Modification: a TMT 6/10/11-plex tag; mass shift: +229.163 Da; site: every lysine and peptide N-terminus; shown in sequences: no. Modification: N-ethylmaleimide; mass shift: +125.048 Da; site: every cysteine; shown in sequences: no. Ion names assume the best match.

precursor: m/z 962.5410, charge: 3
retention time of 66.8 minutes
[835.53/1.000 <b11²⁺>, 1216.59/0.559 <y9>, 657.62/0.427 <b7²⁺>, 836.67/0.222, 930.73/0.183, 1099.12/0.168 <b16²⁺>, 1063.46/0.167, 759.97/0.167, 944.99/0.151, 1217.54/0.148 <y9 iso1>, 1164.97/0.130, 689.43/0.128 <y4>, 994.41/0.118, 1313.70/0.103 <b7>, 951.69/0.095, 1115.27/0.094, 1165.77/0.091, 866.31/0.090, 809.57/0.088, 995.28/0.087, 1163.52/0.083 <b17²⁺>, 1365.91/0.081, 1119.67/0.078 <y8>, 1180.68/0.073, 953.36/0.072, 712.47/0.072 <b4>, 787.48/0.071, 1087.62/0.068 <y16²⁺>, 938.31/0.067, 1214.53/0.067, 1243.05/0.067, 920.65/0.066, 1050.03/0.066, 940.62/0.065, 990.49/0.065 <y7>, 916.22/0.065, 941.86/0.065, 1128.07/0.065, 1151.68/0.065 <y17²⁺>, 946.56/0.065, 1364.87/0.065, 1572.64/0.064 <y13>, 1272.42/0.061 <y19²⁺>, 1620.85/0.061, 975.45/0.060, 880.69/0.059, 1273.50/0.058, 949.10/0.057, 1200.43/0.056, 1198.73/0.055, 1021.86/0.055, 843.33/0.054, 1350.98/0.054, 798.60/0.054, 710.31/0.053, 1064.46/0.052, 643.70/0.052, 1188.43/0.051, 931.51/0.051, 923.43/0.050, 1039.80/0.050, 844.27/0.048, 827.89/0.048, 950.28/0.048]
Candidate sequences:
- LLQQMLKPGSDPEEGDEALK (0.99)
Mods: only the fixed ones
Calculated monoisotopic mass: 2884.5824 Da
Error: +6.5 ppm
Intensity explained: 45%
Cleavages seen: 9 of 19
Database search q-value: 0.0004
From protein: Inositol 1,4,5-trisphosphate-gated calcium channel ITPR2 (Itpr2, Q9Z329)
Position in protein: 2121-2140
Measured neutral mass: 2884.601 Da
Order taken from the database: L2-Q3, M5-K7, P8-D11, E14-D16, A18-K20

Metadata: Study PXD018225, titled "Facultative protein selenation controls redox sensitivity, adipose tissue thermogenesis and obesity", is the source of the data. The sample derives from Mus musculus. The digesting enzyme was trypsin. MS instrument: LTQ Orbitrap Velos | fragmentation: CID. MS2 resolution: low (0.5 m/z tolerance).